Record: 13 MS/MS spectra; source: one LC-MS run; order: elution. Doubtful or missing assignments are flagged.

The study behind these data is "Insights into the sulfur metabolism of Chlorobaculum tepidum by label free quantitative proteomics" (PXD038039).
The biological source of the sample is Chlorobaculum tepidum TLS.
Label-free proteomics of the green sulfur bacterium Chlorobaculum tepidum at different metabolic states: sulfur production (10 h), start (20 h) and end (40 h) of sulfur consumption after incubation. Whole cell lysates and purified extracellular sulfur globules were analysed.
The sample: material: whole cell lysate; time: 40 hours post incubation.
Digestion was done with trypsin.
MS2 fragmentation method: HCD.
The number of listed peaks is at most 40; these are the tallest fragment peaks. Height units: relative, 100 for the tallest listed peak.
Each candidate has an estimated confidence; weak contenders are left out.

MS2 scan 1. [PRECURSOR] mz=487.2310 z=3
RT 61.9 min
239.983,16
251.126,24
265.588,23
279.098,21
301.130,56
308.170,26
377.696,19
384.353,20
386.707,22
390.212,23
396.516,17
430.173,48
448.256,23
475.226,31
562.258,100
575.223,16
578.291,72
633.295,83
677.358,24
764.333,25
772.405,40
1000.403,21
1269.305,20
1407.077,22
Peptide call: LGHM(ox)IQMASGNER
Posterior probability: 0.80
Alternatives: LGHMIQM(ox)ASGNER - 0.05
Organism: Chlorobaculum tepidum
Fragment matches, taking the likeliest candidate:
y4	475.226
y5	562.258
y6	633.295
y7	764.333
b3	308.170

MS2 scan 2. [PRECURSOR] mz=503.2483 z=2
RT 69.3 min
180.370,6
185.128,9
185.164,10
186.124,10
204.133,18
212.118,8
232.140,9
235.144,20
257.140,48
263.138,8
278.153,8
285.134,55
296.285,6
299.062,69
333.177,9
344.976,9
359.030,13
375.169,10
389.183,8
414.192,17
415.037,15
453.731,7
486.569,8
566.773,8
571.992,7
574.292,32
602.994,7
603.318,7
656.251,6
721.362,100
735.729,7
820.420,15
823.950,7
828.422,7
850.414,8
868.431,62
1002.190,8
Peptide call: HFFGPASSR
Posterior probability: 0.90
Mods: none | Theoretical neutral mass: 1004.4828 Da | Organism: Chlorobaculum tepidum
Fragment matches:
y6	574.292
y7	721.362
y8	868.431
b2	285.134
y8-18	850.414
b3-18	414.192
a2	257.140

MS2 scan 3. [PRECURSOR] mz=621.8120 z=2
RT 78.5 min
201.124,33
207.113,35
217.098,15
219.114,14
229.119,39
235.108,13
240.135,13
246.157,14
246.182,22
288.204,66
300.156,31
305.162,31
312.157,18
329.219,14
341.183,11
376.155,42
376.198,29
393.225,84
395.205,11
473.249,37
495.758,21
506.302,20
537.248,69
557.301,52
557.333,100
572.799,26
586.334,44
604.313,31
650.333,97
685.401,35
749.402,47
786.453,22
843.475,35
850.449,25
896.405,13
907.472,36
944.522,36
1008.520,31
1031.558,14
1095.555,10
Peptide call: FSTGTVLSM(ox)QR
Posterior probability: 0.99
Mods: oxidation on M9 | Theoretical neutral mass: 1241.6074 Da | Organism: Chlorobaculum tepidum
Fragment matches:
y4	537.248
y5	650.333
y6	749.402
y7	850.449
y8	907.472
y9	1008.520
y10	1095.555
b2	235.108
y4-64	473.249
y5-64	586.334
y6-64	685.401
y7-64	786.453
y8-64	843.475
y9-64	944.522
y9-18^2	495.758
y10-64	1031.558
b2-18	217.098
a2	207.113

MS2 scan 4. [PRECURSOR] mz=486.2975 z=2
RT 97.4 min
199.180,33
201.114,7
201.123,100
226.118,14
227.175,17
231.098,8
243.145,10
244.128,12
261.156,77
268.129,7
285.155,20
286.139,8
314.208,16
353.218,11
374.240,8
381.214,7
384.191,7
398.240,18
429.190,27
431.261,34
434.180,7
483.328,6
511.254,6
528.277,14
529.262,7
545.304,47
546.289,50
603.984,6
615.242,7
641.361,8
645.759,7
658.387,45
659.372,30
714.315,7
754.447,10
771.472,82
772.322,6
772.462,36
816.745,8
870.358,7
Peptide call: SILLNGINK
Posterior probability: 0.99
Mods: none | Theoretical neutral mass: 970.5811 Da | Organism: Chlorobaculum tepidum
Fragment matches:
y2	261.156
y3	374.240
y4	431.261
y5	545.304
y6	658.387
y7	771.472
b2	201.123
b3	314.208
y2-18	243.145
y2-17	244.128
y5-17	528.277
y6-17	641.361
y7-17	754.447
IL-28 internal	199.180
IL internal	227.175
LNG internal	285.155
LLNG internal	398.240

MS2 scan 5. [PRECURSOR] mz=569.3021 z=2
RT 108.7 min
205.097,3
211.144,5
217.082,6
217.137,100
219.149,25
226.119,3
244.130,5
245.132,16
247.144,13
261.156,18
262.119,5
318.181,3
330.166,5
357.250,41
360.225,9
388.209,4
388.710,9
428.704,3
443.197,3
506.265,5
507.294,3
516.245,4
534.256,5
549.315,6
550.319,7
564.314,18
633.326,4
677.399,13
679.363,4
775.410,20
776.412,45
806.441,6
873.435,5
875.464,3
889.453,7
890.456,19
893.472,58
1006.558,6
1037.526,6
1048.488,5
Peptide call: MISELGFVNK
Posterior probability: 0.99
Mods: none | Theoretical neutral mass: 1136.5900 Da | Organism: Chlorobaculum tepidum
Fragment matches:
y2	261.156
y3	360.225
y4	507.294
y5	564.314
y6	677.399
y7	806.441
y8	893.472
y9	1006.558
b2	245.132
y2-17	244.130
y8-18	875.464
b4-18	443.197
a2	217.137
GF internal	205.097
SE internal	217.082
FV-28 internal	219.149
FV internal	247.144
LGF internal	318.181
ISE internal	330.166

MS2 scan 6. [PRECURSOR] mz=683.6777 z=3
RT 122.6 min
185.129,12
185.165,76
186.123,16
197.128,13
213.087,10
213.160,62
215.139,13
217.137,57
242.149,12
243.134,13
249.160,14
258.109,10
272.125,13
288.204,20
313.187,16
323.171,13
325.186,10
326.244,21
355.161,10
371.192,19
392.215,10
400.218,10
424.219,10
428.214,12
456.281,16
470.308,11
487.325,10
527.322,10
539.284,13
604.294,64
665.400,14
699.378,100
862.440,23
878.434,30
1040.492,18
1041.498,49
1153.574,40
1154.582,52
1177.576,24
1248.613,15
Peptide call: MIEEGKIAPDFTLPDSTGK
Posterior probability: 0.60
Fragment matches:
y4	392.215
y6	604.294
y11	1177.576
y12	1248.613
y2-18	186.123
y7-18	699.378
b8-17^2	428.214
a2	217.137

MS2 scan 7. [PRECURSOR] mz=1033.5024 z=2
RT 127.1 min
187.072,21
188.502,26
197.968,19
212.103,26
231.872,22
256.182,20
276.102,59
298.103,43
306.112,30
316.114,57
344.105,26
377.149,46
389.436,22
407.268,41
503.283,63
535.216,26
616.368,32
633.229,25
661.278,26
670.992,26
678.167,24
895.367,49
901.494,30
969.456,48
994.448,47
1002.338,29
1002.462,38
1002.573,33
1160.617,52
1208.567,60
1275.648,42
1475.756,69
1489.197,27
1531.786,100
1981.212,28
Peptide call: SAM(ox)QTPLITLVNDSTEKDS
Posterior probability: 0.90
Mods: oxidation on M3 | Theoretical neutral mass: 2064.9885 Da | Organism: Chlorobaculum tepidum
Fragment matches:
y8	895.367
y11	1208.567
y14	1531.786
b3	306.112
b5	535.216
M(ox)QT internal	377.149
Probably co-isolated: EGEYISIDGTTGEVIAGEVK (2+, m/z 1034.01): b2 187.072, b3 316.114, y5 503.283, y6 616.368, y9 901.494, y12 1160.617, y13 1275.648, y15 1475.756

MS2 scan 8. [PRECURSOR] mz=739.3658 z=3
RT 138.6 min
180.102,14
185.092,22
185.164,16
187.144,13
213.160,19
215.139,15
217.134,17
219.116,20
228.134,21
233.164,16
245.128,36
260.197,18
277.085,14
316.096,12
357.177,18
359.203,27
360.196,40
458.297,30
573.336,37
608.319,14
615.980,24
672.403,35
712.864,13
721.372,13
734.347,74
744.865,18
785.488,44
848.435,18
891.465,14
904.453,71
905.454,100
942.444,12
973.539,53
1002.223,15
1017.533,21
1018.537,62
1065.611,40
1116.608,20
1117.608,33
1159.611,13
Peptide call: GEPSPFIM(ox)EM(ox)PPYHLPTLK
Posterior probability: 0.60
Fragment matches:
y2	260.197
y4	458.297
y9	1065.611
y12^2	744.865
y12-64^2	712.864
Probably co-isolated: VLM(ox)VLGIPYDSPR (2+, m/z 738.40): b2 213.160, y3 359.203, b3 360.196, y6 734.347, y8 904.453, y9 1017.533, y10 1116.608

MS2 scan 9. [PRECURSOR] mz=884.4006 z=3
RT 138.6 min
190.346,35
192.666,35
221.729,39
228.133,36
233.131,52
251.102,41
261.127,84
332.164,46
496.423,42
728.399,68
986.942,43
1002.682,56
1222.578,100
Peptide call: M(ox)LAGVFEGIGNEMPSHLSM(ox)EDQAR
Posterior probability: 0.35
Alternatives: M(ox)LAGVFEGIGNEM(ox)PSHLSMEDQAR - 0.25
Fragment matches, taking the likeliest candidate:
b2	261.127
b3	332.164
y11-64	1222.578
a2	233.131
AGV internal	228.133

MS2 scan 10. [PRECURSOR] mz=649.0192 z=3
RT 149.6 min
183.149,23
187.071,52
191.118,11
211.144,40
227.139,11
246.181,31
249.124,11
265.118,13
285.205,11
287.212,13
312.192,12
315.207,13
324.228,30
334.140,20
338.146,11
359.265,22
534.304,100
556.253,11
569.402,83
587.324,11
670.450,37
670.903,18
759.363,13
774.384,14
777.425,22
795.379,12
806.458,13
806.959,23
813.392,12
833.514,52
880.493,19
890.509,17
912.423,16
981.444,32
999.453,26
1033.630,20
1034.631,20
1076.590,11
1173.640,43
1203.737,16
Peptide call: GEFAAEHGLSIYTPLIVK
Posterior probability: 0.99
Mods: none | Theoretical neutral mass: 1944.0357 Da | Organism: Chlorobaculum tepidum
Fragment matches:
y2	246.181
y3	359.265
y5	569.402
y5^2	285.205
y6	670.450
y7	833.514
y9	1033.630
y11	1203.737
y12^2	670.903
y15^2	806.458
b2	187.071
b3	334.140
b9	912.423
b10	999.453
b10-18	981.444
PL-28 internal	183.149
PL internal	211.144
YT internal	265.118
TPL internal	312.192
PLI internal	324.228
AEH internal	338.146
y15^2 isotope	806.959
y9 isotope	1034.631

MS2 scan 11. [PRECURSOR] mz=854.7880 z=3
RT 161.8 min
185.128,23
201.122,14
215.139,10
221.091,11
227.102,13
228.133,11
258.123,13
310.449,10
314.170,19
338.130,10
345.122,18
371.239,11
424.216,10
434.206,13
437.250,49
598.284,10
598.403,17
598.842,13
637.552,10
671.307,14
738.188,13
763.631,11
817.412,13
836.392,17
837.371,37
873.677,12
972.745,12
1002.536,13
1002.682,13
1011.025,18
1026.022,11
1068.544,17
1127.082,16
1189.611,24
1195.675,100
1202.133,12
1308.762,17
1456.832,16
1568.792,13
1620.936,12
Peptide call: LAEIDSLGDLVSRREEELLNYK
Posterior probability: 0.90
Mods: none | Theoretical neutral mass: 2561.3337 Da | Organism: Chlorobaculum tepidum
Fragment matches:
y3	424.216
y17^2	1011.025
y18^2	1068.544
y20^2	1189.611
b2	185.128
b3	314.170
b20^2	1127.082

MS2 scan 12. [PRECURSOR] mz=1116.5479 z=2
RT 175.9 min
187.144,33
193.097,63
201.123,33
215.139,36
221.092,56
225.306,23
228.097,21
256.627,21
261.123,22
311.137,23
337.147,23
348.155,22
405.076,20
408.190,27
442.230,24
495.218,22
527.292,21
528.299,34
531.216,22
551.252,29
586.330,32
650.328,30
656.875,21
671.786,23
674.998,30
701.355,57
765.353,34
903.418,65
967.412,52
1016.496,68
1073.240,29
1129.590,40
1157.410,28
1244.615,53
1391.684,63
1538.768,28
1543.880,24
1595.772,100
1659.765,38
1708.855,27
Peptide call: LTGSTLGFFDLISDDQSIM(ox)R
Posterior probability: 0.90
Mods: oxidation on M19 | Theoretical neutral mass: 2231.0780 Da | Organism: Chlorobaculum tepidum
Fragment matches:
y5	650.328
y6	765.353
y8	967.412
y14	1659.765
b2	215.139
y5-64	586.330
y6-64	701.355
y8-64	903.418
y9-64	1016.496
y10-64	1129.590
y11-64	1244.615
y12-64	1391.684
y14-64	1595.772
y15-64	1708.855
b5-18	442.230
a2	187.144

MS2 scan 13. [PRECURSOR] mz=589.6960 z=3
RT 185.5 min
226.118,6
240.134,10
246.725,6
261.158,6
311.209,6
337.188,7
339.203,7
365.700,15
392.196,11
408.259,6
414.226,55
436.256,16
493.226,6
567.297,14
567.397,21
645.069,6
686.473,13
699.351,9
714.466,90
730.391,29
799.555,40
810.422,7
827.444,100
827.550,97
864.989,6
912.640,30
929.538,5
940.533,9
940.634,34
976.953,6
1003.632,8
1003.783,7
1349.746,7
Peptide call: RLILAFILPPAAVMNK
Posterior probability: 0.90
Mods: none | Theoretical neutral mass: 1766.0641 Da | Organism: Chlorobaculum tepidum
Fragment matches:
y2	261.158
y3	392.196
y7	730.391
y7^2	365.700
y8	827.444
y8^2	414.226
y9	940.533
b5	567.397
b6	714.466
b7	827.550
b8	940.634
y8-17	810.422
a6	686.473
a7	799.555
a8	912.640
PAA internal	240.134
PPAA internal	337.188
PAAV internal	339.203
PPAAV internal	436.256
PPAAVM internal	567.297